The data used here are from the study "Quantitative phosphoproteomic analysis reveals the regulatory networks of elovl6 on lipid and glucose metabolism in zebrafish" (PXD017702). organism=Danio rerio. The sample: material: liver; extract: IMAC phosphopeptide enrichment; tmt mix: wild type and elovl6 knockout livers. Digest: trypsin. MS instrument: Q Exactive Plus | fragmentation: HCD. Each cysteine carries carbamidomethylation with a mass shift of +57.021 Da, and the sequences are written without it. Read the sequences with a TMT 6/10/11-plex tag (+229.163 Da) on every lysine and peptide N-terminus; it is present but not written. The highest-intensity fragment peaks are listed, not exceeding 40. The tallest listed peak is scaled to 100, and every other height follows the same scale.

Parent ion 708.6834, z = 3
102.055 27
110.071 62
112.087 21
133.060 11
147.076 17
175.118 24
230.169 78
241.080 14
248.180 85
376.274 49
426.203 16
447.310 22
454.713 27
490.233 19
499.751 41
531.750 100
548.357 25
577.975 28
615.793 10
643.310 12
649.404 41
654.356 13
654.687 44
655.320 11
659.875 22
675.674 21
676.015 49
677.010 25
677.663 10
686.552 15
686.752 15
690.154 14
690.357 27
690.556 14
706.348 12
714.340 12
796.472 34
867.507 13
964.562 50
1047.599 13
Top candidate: HM(+15.99)EAHGAT(+79.97)PAFTTAK
Chance of being right: 99%
Calculated mass: 2123.0277 Da | Precursor error: +0.3 ppm | Share of listed intensity explained: 57% | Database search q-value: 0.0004 | Species: Danio rerio | Measured neutral mass: 2123.028 Da | Order taken from the database: H1-A4
Assigned peaks:
102.055 27 E immonium
110.071 62 H immonium
112.087 21 unassigned
133.060 11 unassigned
147.076 17 unassigned
175.118 24 unassigned
230.169 78 tag ion
241.080 14 unassigned
248.180 85 unassigned
376.274 49 y1
426.203 16 b5²⁺
447.310 22 y2
454.713 27 b6²⁺
490.233 19 b7²⁺
499.751 41 unassigned
531.750 100 b8-H3PO4²⁺
548.357 25 y3
577.975 28 unassigned
615.793 10 b10-H3PO4²⁺
643.310 12 unassigned
649.404 41 y4
654.356 13 unassigned
654.687 44 unassigned
655.320 11 unassigned
659.875 22 unassigned
675.674 21 unassigned
676.015 49 parent-H3PO4³⁺
677.010 25 unassigned
677.663 10 unassigned
686.552 15 unassigned
686.752 15 unassigned
690.154 14 unassigned
690.357 27 unassigned
690.556 14 unassigned
706.348 12 unassigned
714.340 12 b4
796.472 34 y5
867.507 13 y6
964.562 50 y7
1047.599 13 y8-H3PO4